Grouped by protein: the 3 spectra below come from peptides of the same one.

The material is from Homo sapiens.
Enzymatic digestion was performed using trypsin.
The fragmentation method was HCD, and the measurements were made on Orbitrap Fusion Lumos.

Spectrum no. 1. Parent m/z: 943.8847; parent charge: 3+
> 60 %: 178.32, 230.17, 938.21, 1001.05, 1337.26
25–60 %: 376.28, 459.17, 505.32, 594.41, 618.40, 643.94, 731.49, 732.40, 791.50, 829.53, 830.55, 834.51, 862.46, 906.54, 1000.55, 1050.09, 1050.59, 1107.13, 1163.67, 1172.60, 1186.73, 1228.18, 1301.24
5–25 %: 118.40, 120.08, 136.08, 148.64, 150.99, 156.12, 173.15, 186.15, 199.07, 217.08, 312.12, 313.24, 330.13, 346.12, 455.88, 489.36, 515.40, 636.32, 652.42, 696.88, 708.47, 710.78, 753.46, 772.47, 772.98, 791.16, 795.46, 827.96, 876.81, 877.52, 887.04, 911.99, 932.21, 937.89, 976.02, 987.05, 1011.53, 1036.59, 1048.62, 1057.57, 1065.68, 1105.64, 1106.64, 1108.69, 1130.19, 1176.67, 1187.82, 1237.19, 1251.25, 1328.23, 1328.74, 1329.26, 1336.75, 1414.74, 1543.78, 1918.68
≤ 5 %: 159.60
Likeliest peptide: (+42.01)-ASEELQK(+229.16)DLEEVK(+229.16)VLLEK(+229.16)
How sure: 99%
Fragment annotation:
230.17  whole tag
312.12  b3-18
330.13  b3
346.12  internal SEE
376.28  y1
459.17  b4
505.32  y2
594.41  y6^2
618.40  y3
643.94  y7^2
708.47  y8^2
731.49  y4
772.98  y9^2
829.53  y10^2
830.55  y5
887.04  y11^2
937.89  precursor-18^3
938.21  precursor-17^3
1000.55  b13^2
1001.05  b13^2+i
1050.09  b14^2
1050.59  b14^2+i
1057.57  b7
1065.68  y12^2
1106.64  b15^2
1172.60  b8
1187.82  y6
1414.74  b10
1543.78  b11

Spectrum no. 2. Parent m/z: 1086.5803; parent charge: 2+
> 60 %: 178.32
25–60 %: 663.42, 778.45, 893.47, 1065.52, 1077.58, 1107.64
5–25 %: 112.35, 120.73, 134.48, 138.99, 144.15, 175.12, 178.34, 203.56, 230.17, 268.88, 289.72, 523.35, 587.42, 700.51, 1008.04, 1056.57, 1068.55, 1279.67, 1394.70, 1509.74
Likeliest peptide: (+229.16)-K(+229.16)IYEDGDDDMK(+229.16)R
How sure: 99%
Fragment annotation:
175.12  y1
230.17  whole tag
587.42  b1
663.42  y3
700.51  b2
778.45  y4
893.47  y5
1065.52  y7
1077.58  precursor-18^2
1107.64  b5
1394.70  b8
1509.74  b9

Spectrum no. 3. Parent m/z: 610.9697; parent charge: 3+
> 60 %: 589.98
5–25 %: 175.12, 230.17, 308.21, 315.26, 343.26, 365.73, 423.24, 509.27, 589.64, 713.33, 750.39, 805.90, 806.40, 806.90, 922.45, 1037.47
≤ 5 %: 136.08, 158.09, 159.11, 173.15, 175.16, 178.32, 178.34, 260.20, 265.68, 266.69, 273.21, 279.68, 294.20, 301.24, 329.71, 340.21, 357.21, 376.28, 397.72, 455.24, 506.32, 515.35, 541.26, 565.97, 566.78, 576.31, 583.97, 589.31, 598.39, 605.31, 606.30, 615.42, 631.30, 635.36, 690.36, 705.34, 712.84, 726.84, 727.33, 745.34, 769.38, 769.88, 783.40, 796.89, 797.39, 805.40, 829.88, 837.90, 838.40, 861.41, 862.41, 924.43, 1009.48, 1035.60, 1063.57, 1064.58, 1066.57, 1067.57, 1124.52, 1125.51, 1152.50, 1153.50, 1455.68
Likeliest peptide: (+229.16)-IYEDGDDDM(+15.99)K(+229.16)R
How sure: 99%
Fragment annotation:
136.08  imm(Y)
158.09  y1-17
175.12  y1
230.17  whole tag
266.69  y2^2
308.21  y3-64^2
315.26  a1
340.21  y3^2
343.26  b1
365.73  y4-64^2
397.72  y4^2
423.24  y5-64^2
455.24  y5^2
506.32  b2
509.27  y7-64^2
515.35  y2-17
541.26  y7^2
589.64  precursor-64^3
615.42  y3-64
635.36  b3
750.39  b4
922.45  b6
1009.48  a7
1037.47  b7
1152.50  b8
1153.50  b8+i

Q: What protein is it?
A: Calcyclin-binding protein (CACYBP, Q9HB71).

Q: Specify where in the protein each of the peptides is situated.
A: ASEELQKDLEEVKVLLEK (2-19), KIYEDGDDDMKR (197-208), IYEDGDDDMKR (198-208).

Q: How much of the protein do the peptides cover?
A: They account for 30 of the protein's 228 residues (13%).